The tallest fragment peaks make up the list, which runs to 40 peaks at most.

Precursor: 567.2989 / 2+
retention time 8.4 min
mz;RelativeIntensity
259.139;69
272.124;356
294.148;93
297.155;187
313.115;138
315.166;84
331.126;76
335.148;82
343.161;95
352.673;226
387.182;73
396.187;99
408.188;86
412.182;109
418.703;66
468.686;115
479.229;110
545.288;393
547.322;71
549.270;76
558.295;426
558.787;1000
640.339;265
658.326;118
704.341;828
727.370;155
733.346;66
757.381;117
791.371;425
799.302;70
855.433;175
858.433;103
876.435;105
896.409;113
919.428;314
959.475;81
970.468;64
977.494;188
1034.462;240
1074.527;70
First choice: RTAEEAVTTR
Estimated confidence: high, 99%
PTMs: none; Formula: C45H80N16O18; Backbone bonds with an ion: 7 of 9; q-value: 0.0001; Protein: histidine kinase (BHS09_03080, A0AAE6FW30)
Fragment assignments: y2-17 259.139 | b5(2+) 294.148 | y5 547.322 | precursor-18(2+) 558.295 | precursor-17(2+) 558.787 | b6 658.326 | b7 757.381 | b8 858.433 | y8 876.435 | b9 959.475 | y9 977.494
Likely interfering peptide: VDGASPQANM[+15.9949]K (2+, m/z 567.27): b3 272.124 | b4 343.161 | y4 479.229 | y6 704.341 | y7 791.371 | y9 919.428 | y10 1034.462

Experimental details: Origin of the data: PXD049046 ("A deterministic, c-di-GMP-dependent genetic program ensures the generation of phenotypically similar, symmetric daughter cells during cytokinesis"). Species: Myxococcus xanthus. Recorded for this sample: material: cells; treatment: biotin 100 µM and cephalexin 35 µg/ml; time: 4 h; medium: 1% CTT liquid medium; extract: streptavidin enrichment of biotinylated proteins, on-bead tryptic digest. The protease used was trypsin. Instrument = Orbitrap Exploris 480; fragmentation = HCD.